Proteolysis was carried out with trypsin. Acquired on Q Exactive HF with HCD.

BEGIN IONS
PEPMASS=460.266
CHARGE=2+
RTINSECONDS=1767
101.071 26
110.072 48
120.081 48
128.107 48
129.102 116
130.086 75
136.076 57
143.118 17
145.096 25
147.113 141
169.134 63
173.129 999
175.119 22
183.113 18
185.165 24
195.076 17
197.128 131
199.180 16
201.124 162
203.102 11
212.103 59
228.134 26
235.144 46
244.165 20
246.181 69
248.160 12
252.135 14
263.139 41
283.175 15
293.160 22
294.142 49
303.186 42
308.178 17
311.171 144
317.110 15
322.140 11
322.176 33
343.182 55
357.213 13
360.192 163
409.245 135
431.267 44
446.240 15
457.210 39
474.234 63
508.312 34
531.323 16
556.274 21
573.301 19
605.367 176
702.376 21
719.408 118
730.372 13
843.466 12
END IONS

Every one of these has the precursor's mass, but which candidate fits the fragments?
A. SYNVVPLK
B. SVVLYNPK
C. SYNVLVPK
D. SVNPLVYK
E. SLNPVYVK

Selected: E, SLNPVYVK. Ion types: b and y; matched: 1 for A, 2 for B, 2 for C, 2 for D and 8 for E.

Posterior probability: 99%
Explained peaks:
147.113,y1
246.181,y2
409.245,y3
508.312,y4
605.367,y5
303.186,y5(2+)
719.408,y6
201.124,b2
129.102,y1-H2O
130.086,y1-NH3
702.376,y6-NH3
183.113,b2-H2O
173.129,a2
169.134,internal-PV-CO
197.128,internal-PV
212.103,internal-NP
228.134,internal-LN
235.144,internal-VY-CO
263.139,internal-VY
311.171,internal-NPV
360.192,internal-PVY
474.234,internal-NPVY
136.076,immonium Y